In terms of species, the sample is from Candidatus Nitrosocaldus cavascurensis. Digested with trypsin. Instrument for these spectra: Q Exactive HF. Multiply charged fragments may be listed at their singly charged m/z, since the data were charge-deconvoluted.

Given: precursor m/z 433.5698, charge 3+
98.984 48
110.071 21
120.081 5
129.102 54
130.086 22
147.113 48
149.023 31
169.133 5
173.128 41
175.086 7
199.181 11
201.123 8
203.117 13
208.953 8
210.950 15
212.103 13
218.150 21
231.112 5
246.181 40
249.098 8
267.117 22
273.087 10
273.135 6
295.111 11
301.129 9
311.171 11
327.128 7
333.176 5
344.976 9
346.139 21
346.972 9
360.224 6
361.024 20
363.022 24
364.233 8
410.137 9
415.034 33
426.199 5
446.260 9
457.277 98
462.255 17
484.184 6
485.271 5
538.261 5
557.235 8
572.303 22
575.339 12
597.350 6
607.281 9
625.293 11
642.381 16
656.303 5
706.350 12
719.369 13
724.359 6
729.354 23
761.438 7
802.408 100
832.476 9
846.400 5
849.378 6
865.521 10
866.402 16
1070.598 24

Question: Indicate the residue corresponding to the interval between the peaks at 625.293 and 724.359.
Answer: With a residue mass of 99.068, valine (V) matches the gap of 99.066.

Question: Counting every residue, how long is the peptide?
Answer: Residue count: 12.

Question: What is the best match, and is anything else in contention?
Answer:
  SIEHASVITDVK | confident, 99%

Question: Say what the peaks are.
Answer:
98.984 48 ?
110.071 21 immonium H
120.081 5 ?
129.102 54 y1-18
130.086 22 y1-17
147.113 48 y1
149.023 31 ?
169.133 5 ?
173.128 41 a2
175.086 7 ?
199.181 11 ?
201.123 8 b2
203.117 13 ?
208.953 8 ?
210.950 15 ?
212.103 13 ?
218.150 21 ?
231.112 5 ?
246.181 40 y2
249.098 8 ?
267.117 22 ?
273.087 10 ?
273.135 6 ?
295.111 11 ?
301.129 9 ?
311.171 11 ?
327.128 7 ?
333.176 5 ?
344.976 9 ?
346.139 21 ?
346.972 9 ?
360.224 6 ?
361.024 20 ?
363.022 24 ?
364.233 8 ?
410.137 9 ?
415.034 33 ?
426.199 5 ?
446.260 9 ?
457.277 98 ?
462.255 17 y4
484.184 6 ?
485.271 5 y9(2+)
538.261 5 b5
557.235 8 ?
572.303 22 ?
575.339 12 y5
597.350 6 ?
607.281 9 b6-18
625.293 11 b6
642.381 16 ?
656.303 5 ?
706.350 12 b7-18
719.369 13 ?
724.359 6 b7
729.354 23 ?
761.438 7 y7
802.408 100 ?
832.476 9 y8
846.400 5 ?
849.378 6 ?
865.521 10 ?
866.402 16 ?
1070.598 24 ?

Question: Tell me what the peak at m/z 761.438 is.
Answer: Identity of m/z 761.438: y7 - the last 7 residues (SVITDVK), charge 1+.